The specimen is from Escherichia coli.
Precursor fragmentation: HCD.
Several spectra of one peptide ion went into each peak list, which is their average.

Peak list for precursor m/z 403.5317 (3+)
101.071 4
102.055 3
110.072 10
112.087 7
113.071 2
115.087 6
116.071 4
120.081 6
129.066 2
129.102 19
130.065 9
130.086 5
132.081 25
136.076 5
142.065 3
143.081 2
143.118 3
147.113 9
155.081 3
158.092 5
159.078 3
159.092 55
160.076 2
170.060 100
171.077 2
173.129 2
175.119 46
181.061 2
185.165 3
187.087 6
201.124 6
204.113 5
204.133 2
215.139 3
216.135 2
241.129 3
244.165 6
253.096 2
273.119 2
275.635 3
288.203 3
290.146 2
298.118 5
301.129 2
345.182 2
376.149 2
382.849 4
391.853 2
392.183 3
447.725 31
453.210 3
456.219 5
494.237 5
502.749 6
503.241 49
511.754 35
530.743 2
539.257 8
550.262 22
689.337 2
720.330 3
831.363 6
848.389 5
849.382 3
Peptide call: WQSTRPYDR
ID confidence: high, 99%
Formula: C53H77N17O16 | Calculated mass: 1207.5734 Da | Explained intensity: 40% | Bond coverage: 6 of 8 | Taxon: Escherichia coli
Annotation:
* 175.119 = y1+
* 290.146 = y2+
* 453.210 = y3+
* 550.262 = y4+
* 275.635 = y4++
* 447.725 = y7++
* 511.754 = y8++
* 158.092 = y1-NH3+
* 273.119 = y2-NH3+
* 689.337 = y5-NH3+
* 502.749 = y8-H2O++
* 298.118 = b2-NH3+
* 345.182 = internal STR
* 376.149 = internal PYD
* 101.071 = imm(Q)
* 112.087 = imm(R-NH3)
* 136.076 = imm(Y)
* 159.092 = imm(W)